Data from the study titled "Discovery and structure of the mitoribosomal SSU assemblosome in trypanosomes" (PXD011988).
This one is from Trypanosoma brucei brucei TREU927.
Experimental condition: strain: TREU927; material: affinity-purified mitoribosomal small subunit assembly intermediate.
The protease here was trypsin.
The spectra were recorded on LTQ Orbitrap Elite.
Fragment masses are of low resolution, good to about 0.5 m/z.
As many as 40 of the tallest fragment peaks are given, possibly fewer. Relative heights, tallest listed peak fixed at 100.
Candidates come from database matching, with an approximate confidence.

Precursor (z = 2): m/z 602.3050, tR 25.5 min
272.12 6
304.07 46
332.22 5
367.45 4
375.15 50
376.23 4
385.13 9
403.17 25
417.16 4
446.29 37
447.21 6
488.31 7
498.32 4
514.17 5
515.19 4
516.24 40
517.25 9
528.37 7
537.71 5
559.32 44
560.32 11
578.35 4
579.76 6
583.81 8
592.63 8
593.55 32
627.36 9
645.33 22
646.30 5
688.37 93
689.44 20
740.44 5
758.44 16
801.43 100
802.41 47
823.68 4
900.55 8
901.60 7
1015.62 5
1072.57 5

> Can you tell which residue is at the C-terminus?
Lysine (K).

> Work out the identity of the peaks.
304.07: b3
332.22: y3
375.15: a4
385.13: b4-H2O
403.17: b4
446.29: y4
447.21: y4 isotope
488.31: a5
498.32: b5-H2O
516.24: b5
517.25: b5 isotope
559.32: y5
560.32: y5 isotope
593.55: prec-H2O++
627.36: b6-H2O
645.33: b6
646.30: b6 isotope
688.37: y6
689.44: y6 isotope
740.44: b7-H2O
758.44: b7
801.43: y7
802.41: y7 isotope
900.55: y8
1015.62: y9
1072.57: y10

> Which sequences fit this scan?
MGDVLEINNAK (almost certain, 99%)

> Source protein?
DUF4460 domain-containing protein (Tb09.160.1280, Q38FQ8), residues 649 to 659.